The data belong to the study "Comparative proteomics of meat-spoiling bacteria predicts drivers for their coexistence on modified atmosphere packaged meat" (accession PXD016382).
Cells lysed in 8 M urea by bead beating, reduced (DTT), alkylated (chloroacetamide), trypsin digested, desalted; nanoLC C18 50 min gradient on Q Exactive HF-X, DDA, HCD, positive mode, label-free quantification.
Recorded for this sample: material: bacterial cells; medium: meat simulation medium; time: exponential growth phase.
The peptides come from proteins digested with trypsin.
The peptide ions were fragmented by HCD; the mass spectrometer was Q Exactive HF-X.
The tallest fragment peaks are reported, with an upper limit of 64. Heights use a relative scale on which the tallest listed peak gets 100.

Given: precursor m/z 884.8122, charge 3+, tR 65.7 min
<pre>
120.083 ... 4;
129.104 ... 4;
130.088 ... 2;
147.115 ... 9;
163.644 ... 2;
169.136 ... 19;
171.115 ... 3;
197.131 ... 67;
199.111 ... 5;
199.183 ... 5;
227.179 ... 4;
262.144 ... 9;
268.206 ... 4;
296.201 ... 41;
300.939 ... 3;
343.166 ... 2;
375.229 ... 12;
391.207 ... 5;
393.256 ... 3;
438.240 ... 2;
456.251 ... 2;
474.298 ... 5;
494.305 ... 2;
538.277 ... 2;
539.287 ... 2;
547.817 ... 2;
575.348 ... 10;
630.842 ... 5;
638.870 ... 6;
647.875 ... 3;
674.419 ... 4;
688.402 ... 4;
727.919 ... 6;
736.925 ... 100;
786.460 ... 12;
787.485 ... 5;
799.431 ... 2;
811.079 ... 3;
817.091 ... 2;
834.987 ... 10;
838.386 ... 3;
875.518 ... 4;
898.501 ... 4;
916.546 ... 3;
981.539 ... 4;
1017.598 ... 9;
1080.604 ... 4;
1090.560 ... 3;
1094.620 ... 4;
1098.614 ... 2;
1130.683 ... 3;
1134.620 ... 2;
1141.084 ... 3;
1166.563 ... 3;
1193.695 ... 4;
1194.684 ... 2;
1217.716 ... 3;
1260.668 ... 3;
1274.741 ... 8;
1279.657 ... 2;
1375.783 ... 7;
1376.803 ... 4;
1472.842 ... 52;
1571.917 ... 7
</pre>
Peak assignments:
120.083 → imm. F
129.104 → y1-H2O+
130.088 → y1-NH3+
147.115 → y1+
199.183 → a2+
227.179 → b2+
391.207 → y3+
538.277 → y4+
630.842 → b11++
838.386 → y7+
1090.560 → y19-H2O++
1166.563 → y10+
1260.668 → b11+
1279.657 → y11+
Matches:
- IILDPHTEVNQILSQINADFPM(ox)K - 80%